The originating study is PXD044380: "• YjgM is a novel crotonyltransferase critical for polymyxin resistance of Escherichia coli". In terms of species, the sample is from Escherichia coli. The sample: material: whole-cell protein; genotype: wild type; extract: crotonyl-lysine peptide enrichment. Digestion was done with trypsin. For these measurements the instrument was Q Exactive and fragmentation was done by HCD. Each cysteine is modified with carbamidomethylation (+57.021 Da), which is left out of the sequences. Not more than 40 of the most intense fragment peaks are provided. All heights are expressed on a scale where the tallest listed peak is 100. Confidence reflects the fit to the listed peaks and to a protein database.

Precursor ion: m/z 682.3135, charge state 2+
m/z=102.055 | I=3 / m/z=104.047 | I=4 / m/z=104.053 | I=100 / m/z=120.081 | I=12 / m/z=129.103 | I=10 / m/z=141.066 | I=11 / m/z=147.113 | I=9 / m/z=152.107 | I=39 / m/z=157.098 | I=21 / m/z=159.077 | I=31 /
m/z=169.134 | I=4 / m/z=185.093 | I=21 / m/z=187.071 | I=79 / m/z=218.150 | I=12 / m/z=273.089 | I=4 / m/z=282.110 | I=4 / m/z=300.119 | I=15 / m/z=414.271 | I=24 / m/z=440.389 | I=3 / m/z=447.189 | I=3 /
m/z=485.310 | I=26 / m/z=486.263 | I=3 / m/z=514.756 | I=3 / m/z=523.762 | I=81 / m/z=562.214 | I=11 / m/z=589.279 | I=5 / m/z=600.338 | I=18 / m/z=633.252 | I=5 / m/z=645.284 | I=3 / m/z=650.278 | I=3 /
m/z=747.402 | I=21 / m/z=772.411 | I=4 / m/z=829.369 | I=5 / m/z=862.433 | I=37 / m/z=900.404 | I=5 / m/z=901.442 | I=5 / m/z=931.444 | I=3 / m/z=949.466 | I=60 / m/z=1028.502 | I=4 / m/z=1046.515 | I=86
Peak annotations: imm. E at 102.055 | imm. M at 104.053 | imm. F at 120.081 | y_1-H2O at 129.103 | y_1 at 147.113 | int PS-CO at 157.098 | a_2 at 159.077 | int PS at 185.093 | b_2 at 187.071 | y_2 at 218.150 | int PSD-H2O at 282.110 | int PSD at 300.119 | y_3 at 414.271 | int PSDF at 447.189 | y_4 at 485.310 | y_9-H2O(2+) at 514.756 | y_9(2+) at 523.762 | int PSDFD at 562.214 | y_10(2+) at 589.279 | y_5 at 600.338 | int PSDFDA at 633.252 | y_11-NH3(2+) at 645.284 | y_6 at 747.402 | y_7 at 862.433 | y_8-H2O at 931.444 | y_8 at 949.466 | y_9-H2O at 1028.502 | y_9 at 1046.515
Putative peptide: GEMPSDFDAK(+68.03)AK - 0.99
Formula: C59H90N14O21S; Mass error: -0.1 ppm; Matched intensity: 89%; Bond coverage: 10 of 11; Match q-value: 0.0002; Protein match: Transketolase 1 (tktA, P27302); Protein's organism: Escherichia coli